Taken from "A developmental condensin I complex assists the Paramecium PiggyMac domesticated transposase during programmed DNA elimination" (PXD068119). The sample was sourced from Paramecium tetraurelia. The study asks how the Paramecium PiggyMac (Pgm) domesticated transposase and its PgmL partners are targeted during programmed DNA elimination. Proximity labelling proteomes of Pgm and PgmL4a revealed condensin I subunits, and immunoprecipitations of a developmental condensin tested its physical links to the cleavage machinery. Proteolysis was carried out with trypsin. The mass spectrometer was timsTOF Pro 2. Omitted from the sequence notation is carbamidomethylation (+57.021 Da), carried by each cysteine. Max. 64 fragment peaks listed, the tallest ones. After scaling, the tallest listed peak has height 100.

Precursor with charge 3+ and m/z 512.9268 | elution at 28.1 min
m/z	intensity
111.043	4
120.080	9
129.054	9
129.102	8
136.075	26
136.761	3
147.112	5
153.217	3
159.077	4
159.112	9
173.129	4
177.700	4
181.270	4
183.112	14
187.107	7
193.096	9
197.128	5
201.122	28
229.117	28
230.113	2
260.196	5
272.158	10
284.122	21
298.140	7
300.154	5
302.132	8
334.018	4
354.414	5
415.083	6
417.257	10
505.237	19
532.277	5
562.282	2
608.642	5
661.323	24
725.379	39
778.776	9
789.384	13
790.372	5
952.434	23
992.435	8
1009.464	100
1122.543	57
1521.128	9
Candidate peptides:
* IDSVIGYQEDNRK - tentative, 50%
* IDSVLGYQEDNRK - tentative, 50%
These differ only by I and L, which have the same mass.
Marked peaks under the best match: y1-H2O 129.102, Y immonium 136.075, y1 147.112, int(SV-CO) 159.112, int(SV) 187.107, a2 201.122, b2 229.117, int(DSV-H2O) 284.122, b3-H2O 298.140, int(DSV) 302.132, y3 417.257, y8 2+ 505.237, y4 532.277, y5 661.323, y6 789.384, y7 952.434, y8-NH3 992.435, y8 1009.464, y9 1122.543